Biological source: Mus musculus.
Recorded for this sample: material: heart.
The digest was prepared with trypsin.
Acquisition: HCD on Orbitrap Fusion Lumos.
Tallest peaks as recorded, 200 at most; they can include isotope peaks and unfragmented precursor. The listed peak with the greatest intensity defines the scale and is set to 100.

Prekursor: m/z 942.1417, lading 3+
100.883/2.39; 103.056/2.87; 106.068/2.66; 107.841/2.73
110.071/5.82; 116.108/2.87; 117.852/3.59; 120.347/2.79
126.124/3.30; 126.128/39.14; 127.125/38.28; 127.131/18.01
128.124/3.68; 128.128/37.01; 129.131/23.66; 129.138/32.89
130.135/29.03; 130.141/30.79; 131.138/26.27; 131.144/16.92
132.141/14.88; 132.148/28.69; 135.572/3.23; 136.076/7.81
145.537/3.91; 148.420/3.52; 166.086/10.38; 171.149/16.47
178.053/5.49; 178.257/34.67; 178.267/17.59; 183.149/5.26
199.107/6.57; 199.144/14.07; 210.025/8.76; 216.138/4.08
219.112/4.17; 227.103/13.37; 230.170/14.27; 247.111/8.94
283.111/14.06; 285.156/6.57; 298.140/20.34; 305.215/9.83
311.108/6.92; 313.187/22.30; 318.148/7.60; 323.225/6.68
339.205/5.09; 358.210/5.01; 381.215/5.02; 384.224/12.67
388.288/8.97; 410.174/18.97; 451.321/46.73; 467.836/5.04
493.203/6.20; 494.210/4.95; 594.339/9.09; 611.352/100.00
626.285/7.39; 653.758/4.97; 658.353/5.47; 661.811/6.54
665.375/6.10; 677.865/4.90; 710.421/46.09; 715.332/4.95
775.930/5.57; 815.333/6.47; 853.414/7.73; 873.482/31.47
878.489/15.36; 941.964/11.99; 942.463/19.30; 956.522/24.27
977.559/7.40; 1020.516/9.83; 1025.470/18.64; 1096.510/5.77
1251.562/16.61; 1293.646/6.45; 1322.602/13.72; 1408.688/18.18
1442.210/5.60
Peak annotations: 451.321 -> y1; 611.352 -> y2; 710.421 -> y3; 873.482 -> y4; 1020.516 -> y5; 199.144 -> b2; 313.187 -> b3; 384.224 -> b4; 878.489 -> b8; 977.559 -> b9; 1408.688 -> b13; 853.414 -> b16(2+); 956.522 -> y5-CH4SO; 171.149 -> a2; 199.107 -> int PE-CO; 227.103 -> int PE; 247.111 -> int VM[Oxidation]; 283.111 -> int M[Oxidation]Y-CO; 285.156 -> int VNA; 298.140 -> int PEA; 311.108 -> int M[Oxidation]Y; 318.148 -> int AVM[Oxidation]; 358.210 -> int PIF; 410.174 -> int VM[Oxidation]Y; 594.339 -> int PIFHV; 110.071 -> Imm-H; 136.076 -> Imm-Y; 305.215 -> tag ion; 126.124 -> tag reporter; 126.128 -> tag reporter; 127.125 -> tag reporter; 127.131 -> tag reporter; 128.124 -> tag reporter; 128.128 -> tag reporter; 129.131 -> tag reporter; 129.138 -> tag reporter; 130.135 -> tag reporter; 130.141 -> tag reporter; 131.138 -> tag reporter; 131.144 -> tag reporter; 132.141 -> tag reporter; 132.148 -> tag reporter
Likeliest peptide: VVNAPIFHVNSDDPEAVM[Oxidation]YVC[Carbamidomethyl]K[TMTpro]
Posterior probability: 99%
Alternative assignments: none found
Precursor mass error: +4.8 ppm; Taxon: Mus musculus; Precursor neutral mass: 2823.403 Da; Residues the ladder does not order: P5-H8, N10-D13, P14-A16